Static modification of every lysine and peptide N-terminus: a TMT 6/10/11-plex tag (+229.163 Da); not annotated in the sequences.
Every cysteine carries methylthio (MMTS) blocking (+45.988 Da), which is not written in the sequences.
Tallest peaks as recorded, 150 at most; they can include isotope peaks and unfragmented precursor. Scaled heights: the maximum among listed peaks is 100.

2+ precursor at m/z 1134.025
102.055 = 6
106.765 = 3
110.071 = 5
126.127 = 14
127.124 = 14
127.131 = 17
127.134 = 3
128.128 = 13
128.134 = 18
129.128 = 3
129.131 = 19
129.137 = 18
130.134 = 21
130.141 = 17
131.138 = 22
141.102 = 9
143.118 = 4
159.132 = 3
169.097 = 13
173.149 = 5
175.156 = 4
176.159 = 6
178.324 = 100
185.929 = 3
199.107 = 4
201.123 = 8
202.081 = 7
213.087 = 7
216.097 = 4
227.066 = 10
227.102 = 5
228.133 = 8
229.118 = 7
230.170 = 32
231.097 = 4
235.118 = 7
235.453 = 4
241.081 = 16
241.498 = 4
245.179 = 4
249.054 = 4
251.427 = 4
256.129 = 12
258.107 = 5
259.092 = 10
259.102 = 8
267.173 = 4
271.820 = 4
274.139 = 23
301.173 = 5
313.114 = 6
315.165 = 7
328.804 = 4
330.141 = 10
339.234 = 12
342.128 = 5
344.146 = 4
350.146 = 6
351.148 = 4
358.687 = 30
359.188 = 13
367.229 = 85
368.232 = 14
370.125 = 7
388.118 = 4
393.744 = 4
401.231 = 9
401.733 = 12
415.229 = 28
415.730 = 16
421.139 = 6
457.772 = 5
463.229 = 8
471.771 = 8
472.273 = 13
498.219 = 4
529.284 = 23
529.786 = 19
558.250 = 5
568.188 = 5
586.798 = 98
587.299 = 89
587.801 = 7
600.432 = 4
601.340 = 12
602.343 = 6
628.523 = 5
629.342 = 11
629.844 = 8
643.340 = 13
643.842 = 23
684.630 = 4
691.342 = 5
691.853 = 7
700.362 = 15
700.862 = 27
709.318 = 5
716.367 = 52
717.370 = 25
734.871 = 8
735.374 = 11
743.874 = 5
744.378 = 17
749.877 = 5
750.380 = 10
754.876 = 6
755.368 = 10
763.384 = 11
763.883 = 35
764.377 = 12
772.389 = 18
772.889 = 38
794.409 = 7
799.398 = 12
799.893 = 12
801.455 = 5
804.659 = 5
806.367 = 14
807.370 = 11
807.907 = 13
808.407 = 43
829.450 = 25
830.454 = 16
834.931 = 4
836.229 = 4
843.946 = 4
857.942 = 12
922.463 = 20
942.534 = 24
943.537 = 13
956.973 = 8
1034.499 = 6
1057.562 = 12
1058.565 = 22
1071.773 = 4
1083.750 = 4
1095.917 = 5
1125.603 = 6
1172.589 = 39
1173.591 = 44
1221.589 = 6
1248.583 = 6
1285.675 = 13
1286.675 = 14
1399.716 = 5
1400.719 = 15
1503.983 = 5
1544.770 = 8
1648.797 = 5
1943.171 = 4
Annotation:
367.229  b1
716.367  b4
1173.591  b8 isotope
1172.589  b8
230.170  cleaved tag
829.450  b5
717.370  b4 isotope
942.534  b6
131.138  tag reporter
130.134  tag reporter
129.131  tag reporter
128.134  tag reporter
129.137  tag reporter
130.141  tag reporter
127.131  tag reporter
830.454  b5 isotope
700.362  b10^2+
126.127  tag reporter
1286.675  b9 isotope
368.232  b1 isotope
127.124  tag reporter
128.128  tag reporter
943.537  b6 isotope
643.340  b9^2+
1285.675  b9
601.340  b3
339.234  a1
1057.562  b7
735.374  b11-H2O^2+ isotope
463.229  internal-PHDI
734.871  b11-H2O^2+
315.165  internal-INS
691.853  b10-NH3^2+
350.146  internal-PHD
602.343  b3 isotope
691.342  internal-PHDIID
1399.716  b10
110.071  Imm-H
743.874  b11^2+
801.455  a5
344.146  internal-IDD
127.134  tag reporter
129.128  tag reporter
Leading candidate: HPHDIIDDINSWCSGVPS
ID confidence: 0.99
Modified residues: only the fixed ones
Formula: C95[13C]4H148N25[15N]O31S2
Calculated monoisotopic mass: 2266.0350 Da
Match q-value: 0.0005
Protein match: Large ribosomal subunit protein uL11 (Rpl12, Q8C2K0)
Location: 147-164
Protein's organism: Mus musculus
Residues the ladder does not order: P2-H3, W12-S18

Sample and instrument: The sample derives from Mus musculus. Sample conditions: strain: C57BL/6J; material: quadriceps muscle; extract: TiO2 phosphopeptide enrichment (acetyl-lysine flow-through); sex: female; mixed groups: young, aged, aged + Corylin, pooled reference. Protease used: trypsin. Measurements were performed with Orbitrap Fusion Lumos as the instrument.